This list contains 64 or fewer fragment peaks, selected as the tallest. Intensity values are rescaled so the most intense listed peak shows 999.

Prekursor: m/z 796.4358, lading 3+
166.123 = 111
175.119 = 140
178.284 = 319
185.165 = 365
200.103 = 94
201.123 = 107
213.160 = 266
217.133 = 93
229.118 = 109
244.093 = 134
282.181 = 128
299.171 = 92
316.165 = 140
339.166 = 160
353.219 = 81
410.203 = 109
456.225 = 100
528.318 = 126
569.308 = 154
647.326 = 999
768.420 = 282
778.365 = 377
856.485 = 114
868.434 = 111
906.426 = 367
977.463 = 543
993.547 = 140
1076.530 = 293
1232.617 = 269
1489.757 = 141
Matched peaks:
* 175.119 = y(1)
* 647.326 = y(5)
* 778.365 = y(6)
* 906.426 = y(7)
* 977.463 = y(8)
* 1076.530 = y(9)
* 1232.617 = y(11)
* 1489.757 = y(14)
* 213.160 = b(2)
* 282.181 = b(3)-H2O
* 353.219 = b(4)-H2O
* 185.165 = a(2)
* 200.103 = internal AQ
* 201.123 = internal SI
* 299.171 = internal VAQ
* 316.165 = internal APF
* 528.318 = internal PFAIV
Peptide: IVSAPFAIVGSIGVVAQMPNFNR
Match probability: 0.90
PTMs: none | Theoretical neutral mass: 2386.2831 Da | Error: +1.0 ppm | Explained intensity: 70% | Bonds covered: 9 of 22 | Source protein: Probable protease SohB (sohB, P0AG14) | Position in protein: 190-212 | Measured neutral mass: 2386.286 Da | Residues the ladder does not order: I1-V2, S3-V9, G10-I12, G13-V14, P19-N22

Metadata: The sample was sourced from Escherichia coli. The proteins had been digested by trypsin. Instrument of acquisition: Orbitrap Fusion Lumos.